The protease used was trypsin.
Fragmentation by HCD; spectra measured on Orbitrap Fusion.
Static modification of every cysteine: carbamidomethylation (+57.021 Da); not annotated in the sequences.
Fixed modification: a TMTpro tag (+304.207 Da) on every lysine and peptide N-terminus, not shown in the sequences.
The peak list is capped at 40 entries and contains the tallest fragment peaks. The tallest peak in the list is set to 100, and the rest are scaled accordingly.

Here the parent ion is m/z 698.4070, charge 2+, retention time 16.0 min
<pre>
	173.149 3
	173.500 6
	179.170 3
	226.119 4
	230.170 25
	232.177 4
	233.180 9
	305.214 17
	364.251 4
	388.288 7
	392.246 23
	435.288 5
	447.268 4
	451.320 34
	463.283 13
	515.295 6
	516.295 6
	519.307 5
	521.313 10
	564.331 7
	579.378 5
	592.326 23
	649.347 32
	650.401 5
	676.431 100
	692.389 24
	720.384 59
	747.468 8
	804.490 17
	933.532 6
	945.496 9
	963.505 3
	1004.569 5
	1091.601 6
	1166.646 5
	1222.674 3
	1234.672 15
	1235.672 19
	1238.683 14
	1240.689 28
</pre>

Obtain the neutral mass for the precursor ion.
Taking the proton mass 1.00728 off the m/z and then multiplying by 2 gives 1394.799 Da.

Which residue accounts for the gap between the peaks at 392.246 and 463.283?
The peaks are 71.037 apart, matching alanine (A) with residue mass 71.037.

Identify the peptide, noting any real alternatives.
SAEGAPQK
Probability: 99%

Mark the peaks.
226.12 [int. PQ] | 305.21 [intact tag] | 364.25 [a1] | 392.25 [b1] | 435.29 [a2] | 451.32 [y1] | 463.28 [b2] | 564.33 [a3] | 579.38 [y2] | 592.33 [b3] | 649.35 [b4] | 676.43 [y3] | 692.39 [a5] | 720.38 [b5] | 747.47 [y4] | 804.49 [y5] | 933.53 [y6] | 945.50 [b7] | 1004.57 [y7]

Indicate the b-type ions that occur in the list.
b1, b2, b3, b4, b5 and b7.

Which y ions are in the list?
y1, y2, y3, y4, y5, y6 and y7.